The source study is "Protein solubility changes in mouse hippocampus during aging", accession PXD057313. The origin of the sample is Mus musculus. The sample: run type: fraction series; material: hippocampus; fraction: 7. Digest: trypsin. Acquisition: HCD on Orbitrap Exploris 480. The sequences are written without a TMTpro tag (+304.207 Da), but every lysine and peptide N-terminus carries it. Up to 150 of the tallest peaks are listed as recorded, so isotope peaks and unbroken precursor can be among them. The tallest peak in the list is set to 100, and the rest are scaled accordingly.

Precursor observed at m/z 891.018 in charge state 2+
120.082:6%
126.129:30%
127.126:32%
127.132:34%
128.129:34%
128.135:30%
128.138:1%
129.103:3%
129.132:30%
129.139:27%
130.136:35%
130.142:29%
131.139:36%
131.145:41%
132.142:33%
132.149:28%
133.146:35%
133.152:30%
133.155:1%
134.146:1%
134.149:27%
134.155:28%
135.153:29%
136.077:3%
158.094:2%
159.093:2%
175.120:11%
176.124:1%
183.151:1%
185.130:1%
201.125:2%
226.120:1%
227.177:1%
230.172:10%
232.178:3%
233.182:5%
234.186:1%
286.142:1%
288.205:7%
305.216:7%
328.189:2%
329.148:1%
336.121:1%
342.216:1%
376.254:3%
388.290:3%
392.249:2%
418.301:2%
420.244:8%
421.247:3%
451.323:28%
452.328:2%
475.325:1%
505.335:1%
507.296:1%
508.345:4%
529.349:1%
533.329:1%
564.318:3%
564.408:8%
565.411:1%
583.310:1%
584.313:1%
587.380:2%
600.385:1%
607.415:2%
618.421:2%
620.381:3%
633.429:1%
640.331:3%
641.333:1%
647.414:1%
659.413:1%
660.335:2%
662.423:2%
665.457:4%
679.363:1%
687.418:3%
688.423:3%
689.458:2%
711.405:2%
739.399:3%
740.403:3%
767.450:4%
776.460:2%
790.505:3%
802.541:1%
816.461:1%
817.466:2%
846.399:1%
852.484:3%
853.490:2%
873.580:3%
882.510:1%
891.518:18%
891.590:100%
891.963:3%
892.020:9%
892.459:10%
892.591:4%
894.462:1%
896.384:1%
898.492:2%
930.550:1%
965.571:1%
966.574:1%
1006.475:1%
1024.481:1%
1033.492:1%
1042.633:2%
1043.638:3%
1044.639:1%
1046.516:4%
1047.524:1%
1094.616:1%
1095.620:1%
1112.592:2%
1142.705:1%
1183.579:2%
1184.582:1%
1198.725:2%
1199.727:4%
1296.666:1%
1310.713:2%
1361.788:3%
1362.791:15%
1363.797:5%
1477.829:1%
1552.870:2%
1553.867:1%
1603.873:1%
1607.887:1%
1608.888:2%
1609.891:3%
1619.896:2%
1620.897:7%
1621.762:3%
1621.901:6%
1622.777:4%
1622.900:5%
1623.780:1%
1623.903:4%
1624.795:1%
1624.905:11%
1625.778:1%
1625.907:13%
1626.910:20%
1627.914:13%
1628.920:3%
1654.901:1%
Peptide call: DYGVLLESAGIALR
Estimated confidence: 0.99
Modified residues: only the fixed ones
Elemental formula: C74[13C]7H134N18[15N]2O24
Cleavages seen: 11 of 13
Observed mass: 1780.021 Da
Order not shown by the fragments: G10-A12
Matched peaks: reporter ion = 126.129, reporter ion = 127.126, reporter ion = 127.132, reporter ion = 128.129, reporter ion = 128.135, reporter ion = 128.138, reporter ion = 129.132, reporter ion = 129.139, reporter ion = 130.136, reporter ion = 130.142, reporter ion = 131.139, reporter ion = 131.145, reporter ion = 132.142, reporter ion = 132.149, reporter ion = 133.146, reporter ion = 133.152, reporter ion = 133.155, reporter ion = 134.146, reporter ion = 134.149, reporter ion = 134.155, reporter ion = 135.153, immonium Y = 136.077, y(1)-NH3 = 158.094, y(1) = 175.120, y(1) M+1 = 176.124, y(2) = 288.205, whole tag = 305.216, y(3)-NH3 = 342.216, a(1) = 392.249, b(1) = 420.244, b(1) M+1 = 421.247, y(5) = 529.349, b(2) = 583.310, y(6) = 600.385, b(3) = 640.331, b(3) M+1 = 641.333, y(7) = 687.418, a(4) = 711.405, b(4) = 739.399, b(4) M+1 = 740.403, y(8) = 816.461, b(5) = 852.484, b(5) M+1 = 853.490, p-NH3++ = 882.510, b(6) = 965.571, b(6) M+1 = 966.574, y(10) = 1042.633, b(7) = 1094.616, b(7) M+1 = 1095.620, y(12) = 1198.725, y(13) = 1361.788